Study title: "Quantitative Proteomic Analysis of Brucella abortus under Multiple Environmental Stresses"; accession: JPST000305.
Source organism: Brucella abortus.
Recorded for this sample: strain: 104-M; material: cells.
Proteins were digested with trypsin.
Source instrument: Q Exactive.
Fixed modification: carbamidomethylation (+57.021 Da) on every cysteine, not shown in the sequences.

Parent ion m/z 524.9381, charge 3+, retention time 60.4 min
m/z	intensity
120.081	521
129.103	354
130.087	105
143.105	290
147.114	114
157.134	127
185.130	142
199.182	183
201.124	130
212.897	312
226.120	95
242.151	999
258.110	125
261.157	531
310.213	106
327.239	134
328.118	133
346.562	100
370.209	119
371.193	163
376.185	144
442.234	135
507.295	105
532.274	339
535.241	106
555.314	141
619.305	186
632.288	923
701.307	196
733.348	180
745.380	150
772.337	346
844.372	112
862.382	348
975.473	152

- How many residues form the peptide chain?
  Residue count: 15.

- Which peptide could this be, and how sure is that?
  AADIAILCLPDDASK (prob. 0.99)

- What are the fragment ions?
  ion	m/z
y6+	632.29
y1-H2O+	129.10
b4+	371.19
y7+	745.38
b6+	555.31
b5+	442.23
internal PDD	328.12
b3+	258.11
y1+	147.11
y5+	535.24
y1-NH3+	130.09
Likely co-fragmented peptide: GALIAGLIENSGVDNK, 3+, precursor 524.29. Ions: b3+ 242.15, y2+ 261.16, y3+ 376.19, y5+ 532.27, y6+ 619.31, y7+ 733.35